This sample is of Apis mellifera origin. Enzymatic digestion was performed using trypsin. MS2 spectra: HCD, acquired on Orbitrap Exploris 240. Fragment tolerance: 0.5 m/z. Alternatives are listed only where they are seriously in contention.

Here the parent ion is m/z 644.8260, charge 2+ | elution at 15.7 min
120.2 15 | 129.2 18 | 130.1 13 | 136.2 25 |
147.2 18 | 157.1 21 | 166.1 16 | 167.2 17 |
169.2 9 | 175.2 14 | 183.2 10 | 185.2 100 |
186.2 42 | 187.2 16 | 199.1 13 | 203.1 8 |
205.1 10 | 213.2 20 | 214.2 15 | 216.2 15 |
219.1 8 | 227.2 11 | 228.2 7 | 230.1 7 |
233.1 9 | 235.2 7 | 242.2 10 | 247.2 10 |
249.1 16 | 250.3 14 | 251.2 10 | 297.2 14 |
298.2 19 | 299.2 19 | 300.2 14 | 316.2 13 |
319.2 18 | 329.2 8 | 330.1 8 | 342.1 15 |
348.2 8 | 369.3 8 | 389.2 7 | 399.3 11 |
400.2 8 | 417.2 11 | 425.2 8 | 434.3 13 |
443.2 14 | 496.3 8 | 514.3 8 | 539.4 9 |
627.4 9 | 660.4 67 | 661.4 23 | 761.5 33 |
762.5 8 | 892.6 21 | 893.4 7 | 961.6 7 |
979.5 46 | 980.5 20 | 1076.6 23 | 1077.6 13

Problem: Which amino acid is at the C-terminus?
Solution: The residue is lysine (K).

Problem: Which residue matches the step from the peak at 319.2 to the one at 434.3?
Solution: The gap comes to 115.1. The residue that fits is aspartate (D), residue mass 115.0.

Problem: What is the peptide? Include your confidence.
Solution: IVPSMTPEDTAK
Probability: 0.99
Alternatives: none found

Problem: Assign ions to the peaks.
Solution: {"129.2": "y1-H2O", "147.2": "y1", "185.2": "a2", "213.2": "b2", "319.2": "y3", "369.3": "a4", "417.2": "y4-NH3", "434.3": "y4", "660.4": "y6", "661.4": "y6+i", "761.5": "y7", "762.5": "y7+i", "892.6": "y8", "893.4": "y8+i", "961.6": "y9-H2O", "979.5": "y9", "980.5": "y9+i", "1076.6": "y10", "1077.6": "y10+i"}

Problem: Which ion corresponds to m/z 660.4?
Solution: For m/z 660.4, the assignment is y6: the last 6 residues (PEDTAK), charge 1+.

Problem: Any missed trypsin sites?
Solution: There are none.

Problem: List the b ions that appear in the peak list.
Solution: b2.